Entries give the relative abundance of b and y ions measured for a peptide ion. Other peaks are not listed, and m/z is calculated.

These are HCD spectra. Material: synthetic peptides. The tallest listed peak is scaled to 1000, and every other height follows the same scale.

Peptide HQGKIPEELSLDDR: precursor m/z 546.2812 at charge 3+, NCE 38
MZ=175.1190|INT=570 y1
MZ=226.1242|INT=30 b4^2+
MZ=266.1248|INT=460 b2
MZ=282.6663|INT=60 b5^2+
MZ=290.1459|INT=1000 y2
MZ=323.1462|INT=50 b3
MZ=331.1927|INT=20 b6^2+
MZ=395.7140|INT=40 b7^2+
MZ=405.1729|INT=150 y3
MZ=451.2412|INT=220 b4
MZ=460.2352|INT=100 b8^2+
MZ=516.7773|INT=30 b9^2+
MZ=518.2569|INT=180 y4
MZ=537.2591|INT=100 y9^2+
MZ=560.2933|INT=20 b10^2+
MZ=564.3253|INT=130 b5
MZ=605.2889|INT=720 y5
MZ=674.3488|INT=20 b12^2+
MZ=718.3730|INT=410 y6
MZ=790.4206|INT=10 b7
MZ=847.4156|INT=340 y7
MZ=919.4632|INT=30 b8
MZ=976.4582|INT=220 y8
MZ=1073.5110|INT=400 y9
MZ=1186.5950|INT=20 y10

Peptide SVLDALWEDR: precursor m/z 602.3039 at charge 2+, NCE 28
MZ=175.1190|INT=90 y1
MZ=187.1077|INT=810 b2
MZ=290.1459|INT=110 y2
MZ=300.1918|INT=110 b3
MZ=415.2187|INT=90 b4
MZ=419.1885|INT=210 y3
MZ=486.2558|INT=110 b5
MZ=509.2536|INT=120 y8^2+
MZ=599.3399|INT=50 b6
MZ=605.2678|INT=850 y4
MZ=718.3519|INT=450 y5
MZ=789.3890|INT=500 y6
MZ=904.4159|INT=790 y7
MZ=1017.5000|INT=1000 y8

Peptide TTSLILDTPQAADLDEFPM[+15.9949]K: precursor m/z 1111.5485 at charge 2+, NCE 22
MZ=391.2010|INT=478 y3
MZ=403.2187|INT=130 b4
MZ=516.3028|INT=304 b5
MZ=538.2694|INT=174 y4
MZ=629.3868|INT=87 b6
MZ=744.4138|INT=174 b7
MZ=782.3389|INT=43 y6
MZ=845.4615|INT=391 b8
MZ=910.4427|INT=130 y16^2+
MZ=1010.4500|INT=130 y8
MZ=1081.4871|INT=43 y9
MZ=1212.6471|INT=43 b12
MZ=1377.6355|INT=1000 y12
MZ=1478.6832|INT=348 y13
MZ=1593.7101|INT=435 y14
MZ=1706.7942|INT=391 y15
MZ=1831.8960|INT=130 b17

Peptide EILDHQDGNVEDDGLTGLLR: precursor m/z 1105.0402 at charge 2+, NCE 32
MZ=175.1190|INT=280 y1
MZ=243.1339|INT=160 b2
MZ=288.2030|INT=90 y2
MZ=401.2871|INT=50 y3
MZ=458.3085|INT=180 y4
MZ=471.2449|INT=40 b4
MZ=559.3562|INT=160 y5
MZ=608.3038|INT=310 b5
MZ=672.4403|INT=30 y6
MZ=729.4617|INT=1000 y7
MZ=736.3624|INT=220 b6
MZ=737.3626|INT=50 y14^2+
MZ=801.3919|INT=20 y15^2+
MZ=844.4887|INT=520 y8
MZ=851.3893|INT=210 b7
MZ=869.9214|INT=670 y16^2+
MZ=908.4108|INT=50 b8
MZ=927.4348|INT=240 y17^2+
MZ=959.5156|INT=250 y9
MZ=983.9769|INT=270 y18^2+
MZ=1022.4537|INT=100 b9
MZ=1040.5189|INT=70 y19^2+
MZ=1088.5582|INT=410 y10
MZ=1121.5222|INT=100 b10
MZ=1187.6266|INT=230 y11
MZ=1250.5648|INT=60 b11
MZ=1301.6696|INT=120 y12
MZ=1358.6910|INT=540 y13
MZ=1365.5917|INT=80 b12
MZ=1473.7180|INT=650 y14
MZ=1480.6187|INT=100 b13
MZ=1601.7766|INT=330 y15
MZ=1738.8354|INT=80 y16
MZ=1853.8624|INT=40 y17

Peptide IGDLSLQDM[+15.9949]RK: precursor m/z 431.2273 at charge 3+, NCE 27
MZ=171.1128|INT=50 b2
MZ=286.1397|INT=60 b3
MZ=403.7131|INT=40 y6^2+
MZ=447.2291|INT=130 y7^2+
MZ=450.2493|INT=50 y3
MZ=486.2558|INT=10 b5
MZ=503.7711|INT=180 y8^2+
MZ=561.2846|INT=150 y9^2+
MZ=565.2762|INT=50 y4
MZ=589.7953|INT=1000 y10^2+
MZ=693.3348|INT=100 y5
MZ=806.4189|INT=50 y6
MZ=893.4509|INT=70 y7